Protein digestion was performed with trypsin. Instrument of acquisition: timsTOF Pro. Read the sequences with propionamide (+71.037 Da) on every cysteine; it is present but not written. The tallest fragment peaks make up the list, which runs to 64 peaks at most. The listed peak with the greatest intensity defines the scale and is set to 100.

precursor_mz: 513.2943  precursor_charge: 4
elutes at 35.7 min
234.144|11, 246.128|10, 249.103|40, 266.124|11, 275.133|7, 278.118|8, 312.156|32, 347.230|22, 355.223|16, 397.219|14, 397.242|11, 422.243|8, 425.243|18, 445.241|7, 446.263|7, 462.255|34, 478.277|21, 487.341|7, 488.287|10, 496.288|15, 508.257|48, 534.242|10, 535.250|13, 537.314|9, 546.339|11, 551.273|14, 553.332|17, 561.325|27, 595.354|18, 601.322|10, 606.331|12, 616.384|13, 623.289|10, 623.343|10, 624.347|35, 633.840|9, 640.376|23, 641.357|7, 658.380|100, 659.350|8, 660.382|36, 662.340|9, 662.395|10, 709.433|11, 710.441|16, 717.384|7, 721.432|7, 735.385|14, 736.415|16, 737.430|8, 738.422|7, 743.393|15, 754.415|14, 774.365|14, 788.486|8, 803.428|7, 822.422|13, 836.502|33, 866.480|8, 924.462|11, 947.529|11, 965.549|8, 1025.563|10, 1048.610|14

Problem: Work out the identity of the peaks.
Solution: y_2 +SK = 234.14; y_3 +L = 347.23; y_4 +D = 462.26; y_5 +V = 561.33; y_6 +P = 658.38; y_9 +VYK = 1048.61; b_2 +HQ = 266.12; b_6 = 534.24; b_7 +K = 662.34; b_9++ +VQ = 445.24; b_17+++ = 606.33; y_6-H2O = 640.38; y_6-NH3 = 641.36; b_2-NH3 = 249.10; b_8-H2O = 743.39; b_14-H2O++ = 736.42; internal PVD = 312.16; internal PGGGK = 397.22; internal PVDL = 425.24; internal VYKP = 488.29; internal PGGGKV = 496.29

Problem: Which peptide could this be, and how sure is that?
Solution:
- HQPGGGKVQIVYKPVDLSK | 0.99

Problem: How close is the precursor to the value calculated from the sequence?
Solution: The expected m/z is 513.2916, making the error +5.4 ppm.

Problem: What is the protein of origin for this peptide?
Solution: Isoform Fetal-tau of Microtubule-associated protein tau (MAPT, P10636-2), residues 210 to 228 (other genes whose proteins hold it: 3).

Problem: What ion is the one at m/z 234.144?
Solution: What appears at m/z 234.144 is y_2, namely the last 2 residues (SK), charge 1+.

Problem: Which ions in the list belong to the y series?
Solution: y2, y3, y4, y5, y6 and y9.